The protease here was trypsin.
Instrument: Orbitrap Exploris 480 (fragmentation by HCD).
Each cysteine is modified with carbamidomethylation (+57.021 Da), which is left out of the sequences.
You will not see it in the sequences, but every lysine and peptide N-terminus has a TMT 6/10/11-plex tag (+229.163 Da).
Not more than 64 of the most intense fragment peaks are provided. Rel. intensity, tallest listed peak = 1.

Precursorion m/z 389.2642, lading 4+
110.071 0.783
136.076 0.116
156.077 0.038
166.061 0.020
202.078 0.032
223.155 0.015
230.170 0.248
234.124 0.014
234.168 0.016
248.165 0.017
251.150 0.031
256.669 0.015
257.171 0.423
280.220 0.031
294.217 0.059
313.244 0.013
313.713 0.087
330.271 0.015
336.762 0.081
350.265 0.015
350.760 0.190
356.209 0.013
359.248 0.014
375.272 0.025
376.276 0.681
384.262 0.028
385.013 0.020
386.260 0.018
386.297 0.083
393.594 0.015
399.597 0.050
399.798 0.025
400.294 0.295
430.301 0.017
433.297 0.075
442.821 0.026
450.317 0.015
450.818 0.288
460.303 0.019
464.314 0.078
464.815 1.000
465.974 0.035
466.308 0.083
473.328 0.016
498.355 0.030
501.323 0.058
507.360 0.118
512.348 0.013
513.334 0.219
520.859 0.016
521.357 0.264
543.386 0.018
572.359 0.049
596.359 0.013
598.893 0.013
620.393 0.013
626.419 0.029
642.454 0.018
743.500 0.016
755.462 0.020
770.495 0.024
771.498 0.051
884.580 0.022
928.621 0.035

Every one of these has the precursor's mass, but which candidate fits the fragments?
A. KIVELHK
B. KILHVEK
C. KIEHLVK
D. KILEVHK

The answer is A. Counting the matched b and y ions gives 13 for A, 4 for B, 4 for C and 7 for D.

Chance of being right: 0.99
Peaks accounted for:
b4²⁺	464.82
Imm-H	110.07
y1	376.28
y2²⁺	257.17
b3²⁺	400.29
b5²⁺	521.36
cleaved tag	230.17
y2	513.33
b2²⁺	350.76
y3²⁺	313.71
b1²⁺	294.22
b4	928.62
int LH	251.15
y3	626.42
y4	755.46
int LH-CO	223.16
b6³⁺	393.59
y1-NH3	359.25
b5-H2O²⁺	512.35